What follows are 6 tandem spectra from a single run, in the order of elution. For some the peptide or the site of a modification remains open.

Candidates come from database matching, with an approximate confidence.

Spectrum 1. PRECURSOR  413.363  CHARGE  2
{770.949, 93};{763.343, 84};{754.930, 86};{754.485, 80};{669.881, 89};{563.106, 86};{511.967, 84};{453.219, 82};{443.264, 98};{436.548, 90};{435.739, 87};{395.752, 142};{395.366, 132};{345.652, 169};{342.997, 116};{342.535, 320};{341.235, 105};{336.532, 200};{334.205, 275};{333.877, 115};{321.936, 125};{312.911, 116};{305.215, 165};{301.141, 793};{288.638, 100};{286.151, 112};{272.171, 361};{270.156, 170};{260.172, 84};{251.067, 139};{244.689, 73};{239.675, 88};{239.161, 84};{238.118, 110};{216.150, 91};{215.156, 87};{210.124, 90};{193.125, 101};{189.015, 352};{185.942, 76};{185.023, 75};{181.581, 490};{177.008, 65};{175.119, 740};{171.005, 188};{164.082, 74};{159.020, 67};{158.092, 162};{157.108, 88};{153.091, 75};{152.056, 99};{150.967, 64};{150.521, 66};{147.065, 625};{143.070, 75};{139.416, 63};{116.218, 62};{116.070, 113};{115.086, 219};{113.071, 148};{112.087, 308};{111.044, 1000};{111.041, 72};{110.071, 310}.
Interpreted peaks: no ion series assigned
Best match: no peptide assigned

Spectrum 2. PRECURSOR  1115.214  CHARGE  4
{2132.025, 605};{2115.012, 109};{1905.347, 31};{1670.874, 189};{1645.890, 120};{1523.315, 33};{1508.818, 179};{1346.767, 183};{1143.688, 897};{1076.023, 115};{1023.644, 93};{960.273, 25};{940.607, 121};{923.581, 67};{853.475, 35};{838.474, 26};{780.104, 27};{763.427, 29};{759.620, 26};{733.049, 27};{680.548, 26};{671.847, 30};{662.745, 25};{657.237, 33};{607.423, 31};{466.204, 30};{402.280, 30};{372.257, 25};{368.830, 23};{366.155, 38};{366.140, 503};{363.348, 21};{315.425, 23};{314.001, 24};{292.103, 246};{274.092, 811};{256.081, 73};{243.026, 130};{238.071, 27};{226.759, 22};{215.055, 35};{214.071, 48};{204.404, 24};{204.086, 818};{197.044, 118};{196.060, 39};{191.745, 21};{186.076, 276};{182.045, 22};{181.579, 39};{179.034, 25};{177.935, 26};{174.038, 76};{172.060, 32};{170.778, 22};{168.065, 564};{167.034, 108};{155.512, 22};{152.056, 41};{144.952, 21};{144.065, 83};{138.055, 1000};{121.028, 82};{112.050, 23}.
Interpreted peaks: no ion series assigned
Best match: no confident match

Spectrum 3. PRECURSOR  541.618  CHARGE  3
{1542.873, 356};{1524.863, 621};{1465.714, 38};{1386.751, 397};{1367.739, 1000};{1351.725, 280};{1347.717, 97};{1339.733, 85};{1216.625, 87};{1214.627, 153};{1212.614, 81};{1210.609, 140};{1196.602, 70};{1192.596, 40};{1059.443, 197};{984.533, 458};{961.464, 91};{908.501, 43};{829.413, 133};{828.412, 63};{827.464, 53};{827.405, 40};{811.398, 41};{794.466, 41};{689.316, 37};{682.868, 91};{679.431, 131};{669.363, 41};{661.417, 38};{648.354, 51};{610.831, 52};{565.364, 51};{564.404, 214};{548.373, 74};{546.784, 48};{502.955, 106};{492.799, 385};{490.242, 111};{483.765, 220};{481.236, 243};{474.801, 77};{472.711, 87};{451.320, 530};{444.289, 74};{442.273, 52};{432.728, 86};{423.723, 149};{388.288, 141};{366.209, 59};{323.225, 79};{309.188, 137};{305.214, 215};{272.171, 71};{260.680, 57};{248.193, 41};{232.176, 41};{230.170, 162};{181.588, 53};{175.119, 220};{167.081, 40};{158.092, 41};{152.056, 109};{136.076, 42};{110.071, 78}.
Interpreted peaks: 305.214 is intact tag, 309.188 is b3-H3PO4 2+, 366.209 is b4-H3PO4 2+, 423.723 is b5-H3PO4 2+, 451.320 is y1, 472.711 is b5 2+, 481.236 is b6-H3PO4 2+, 564.404 is y2, 661.417 is y3-H2O, 679.431 is y3, 908.501 is y5, 961.464 is b6-H3PO4, 1059.443 is b6
Best match: [TMTpro]-RSS[Phospho]NDDLK[TMTpro] (65%); or [TMTpro]-RS[Phospho]SNDDLK[TMTpro] (25%)
The peaks do not settle the modification site.

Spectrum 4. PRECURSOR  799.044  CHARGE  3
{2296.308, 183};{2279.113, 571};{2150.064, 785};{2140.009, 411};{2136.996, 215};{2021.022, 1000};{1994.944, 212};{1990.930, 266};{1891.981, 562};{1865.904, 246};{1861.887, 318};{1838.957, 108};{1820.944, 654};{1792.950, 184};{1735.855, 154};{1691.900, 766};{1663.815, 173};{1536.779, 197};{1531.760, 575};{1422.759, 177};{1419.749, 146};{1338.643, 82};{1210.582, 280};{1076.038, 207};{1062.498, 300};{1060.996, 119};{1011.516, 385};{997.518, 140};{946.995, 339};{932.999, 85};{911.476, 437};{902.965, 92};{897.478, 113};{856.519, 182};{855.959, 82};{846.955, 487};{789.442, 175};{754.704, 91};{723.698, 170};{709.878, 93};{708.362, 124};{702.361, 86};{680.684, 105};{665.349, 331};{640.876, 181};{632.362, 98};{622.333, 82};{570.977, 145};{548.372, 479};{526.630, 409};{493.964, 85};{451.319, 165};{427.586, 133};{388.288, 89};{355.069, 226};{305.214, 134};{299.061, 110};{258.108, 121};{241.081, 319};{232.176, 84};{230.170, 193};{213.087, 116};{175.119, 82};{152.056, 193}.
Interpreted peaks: no ion series assigned
Best match: no peptide assigned

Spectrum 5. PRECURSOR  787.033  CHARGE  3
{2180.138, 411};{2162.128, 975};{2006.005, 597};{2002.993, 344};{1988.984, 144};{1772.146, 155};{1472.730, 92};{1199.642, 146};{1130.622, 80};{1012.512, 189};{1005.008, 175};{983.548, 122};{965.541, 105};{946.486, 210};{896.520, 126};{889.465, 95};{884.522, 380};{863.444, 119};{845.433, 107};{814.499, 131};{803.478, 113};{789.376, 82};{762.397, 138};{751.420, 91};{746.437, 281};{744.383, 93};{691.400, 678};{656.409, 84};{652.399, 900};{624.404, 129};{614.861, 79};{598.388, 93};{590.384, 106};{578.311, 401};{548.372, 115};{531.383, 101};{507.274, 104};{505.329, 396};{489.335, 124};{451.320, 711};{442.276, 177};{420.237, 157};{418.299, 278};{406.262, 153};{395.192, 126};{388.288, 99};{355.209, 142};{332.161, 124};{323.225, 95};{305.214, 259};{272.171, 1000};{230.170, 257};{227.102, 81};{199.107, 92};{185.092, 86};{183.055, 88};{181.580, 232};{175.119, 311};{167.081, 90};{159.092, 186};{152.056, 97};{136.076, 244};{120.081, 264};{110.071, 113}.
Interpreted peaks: 120.081 is imm(F), 136.076 is imm(Y), 175.119 is y1, 272.171 is y2, 305.214 is intact tag, 332.161 is PFS internal, 395.192 is y6 2+, 406.262 is b1, 505.329 is b2, 624.404 is a3, 652.399 is b3, 691.400 is y6-H3PO4, 789.376 is y6, 896.520 is b5, 965.541 is b6-H2O, 983.548 is b6, 1472.730 is b10-H3PO4
Best match: [TMTpro]-TVFPFSYQES[Phospho]PPRS[Phospho]PR (98%)
Formula: C95[13C]7H154N24[15N]2O34P2
Matched intensity: 36%

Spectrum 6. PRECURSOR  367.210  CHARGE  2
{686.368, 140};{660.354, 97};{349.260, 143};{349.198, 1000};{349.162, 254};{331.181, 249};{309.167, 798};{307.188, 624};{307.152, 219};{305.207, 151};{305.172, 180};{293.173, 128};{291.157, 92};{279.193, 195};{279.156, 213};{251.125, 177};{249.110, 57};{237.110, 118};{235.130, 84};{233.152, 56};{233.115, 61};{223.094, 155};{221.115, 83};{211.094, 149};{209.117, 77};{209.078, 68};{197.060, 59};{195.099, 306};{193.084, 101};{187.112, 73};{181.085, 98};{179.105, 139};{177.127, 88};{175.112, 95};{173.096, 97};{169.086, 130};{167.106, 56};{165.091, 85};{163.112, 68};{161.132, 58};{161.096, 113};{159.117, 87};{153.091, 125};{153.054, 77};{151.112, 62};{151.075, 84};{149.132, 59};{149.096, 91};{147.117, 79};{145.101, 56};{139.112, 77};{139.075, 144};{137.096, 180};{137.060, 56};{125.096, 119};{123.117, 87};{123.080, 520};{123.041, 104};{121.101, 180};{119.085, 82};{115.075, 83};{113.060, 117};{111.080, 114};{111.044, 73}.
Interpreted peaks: no ion series assigned
Best match: no confident match

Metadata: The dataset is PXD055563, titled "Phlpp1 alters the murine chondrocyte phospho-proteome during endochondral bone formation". Species: Mus musculus. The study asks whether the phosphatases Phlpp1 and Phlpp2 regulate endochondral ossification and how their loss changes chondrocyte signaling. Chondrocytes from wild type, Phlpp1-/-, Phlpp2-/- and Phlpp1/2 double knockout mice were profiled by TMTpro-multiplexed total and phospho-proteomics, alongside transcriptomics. Recorded for this sample: material: chondrocytes; extract: phosphopeptide enriched (Fe-NTA); fraction: 05. enzyme=trypsin. Measured on Orbitrap Fusion Lumos.